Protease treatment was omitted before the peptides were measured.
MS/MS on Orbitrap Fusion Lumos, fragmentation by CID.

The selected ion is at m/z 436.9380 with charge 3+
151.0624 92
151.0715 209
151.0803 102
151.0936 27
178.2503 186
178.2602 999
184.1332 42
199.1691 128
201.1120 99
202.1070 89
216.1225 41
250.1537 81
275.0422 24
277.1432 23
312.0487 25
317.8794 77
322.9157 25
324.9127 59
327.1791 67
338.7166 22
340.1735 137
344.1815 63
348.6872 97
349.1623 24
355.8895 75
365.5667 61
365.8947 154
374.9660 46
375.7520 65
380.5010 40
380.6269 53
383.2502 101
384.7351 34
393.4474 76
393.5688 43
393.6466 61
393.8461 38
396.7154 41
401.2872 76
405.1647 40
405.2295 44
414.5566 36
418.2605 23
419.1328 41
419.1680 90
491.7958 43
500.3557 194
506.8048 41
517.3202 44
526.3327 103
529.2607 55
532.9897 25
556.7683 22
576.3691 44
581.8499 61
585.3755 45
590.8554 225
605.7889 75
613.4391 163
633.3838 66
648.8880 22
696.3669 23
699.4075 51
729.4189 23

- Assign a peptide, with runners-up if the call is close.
  KESTLHLVLRL
How sure: 99%
Lower-ranked matches: nothing close

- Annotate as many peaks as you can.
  {"y(3) +LRL": 401.2872, "y(4) +V": 500.3557, "y(5) +L": 613.4391, "y(6)++ +H": 375.7520, "y(9)++ +STL": 526.3327, "y(10)++ +E": 590.8554, "b(6)": 696.3669, "b(6)++": 348.6872, "b(7)++ +L": 405.2295, "y(10)-H2O++": 581.8499, "b(6)-NH3++": 340.1735, "b(7)-NH3++": 396.7154}

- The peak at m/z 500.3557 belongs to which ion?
  The signal at m/z 500.3557 corresponds to y(4), namely the last 4 residues (VLRL), charge 1+.

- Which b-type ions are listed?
  b6 and b7.

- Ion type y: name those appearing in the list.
  y3, y4, y5, y6, y9 and y10.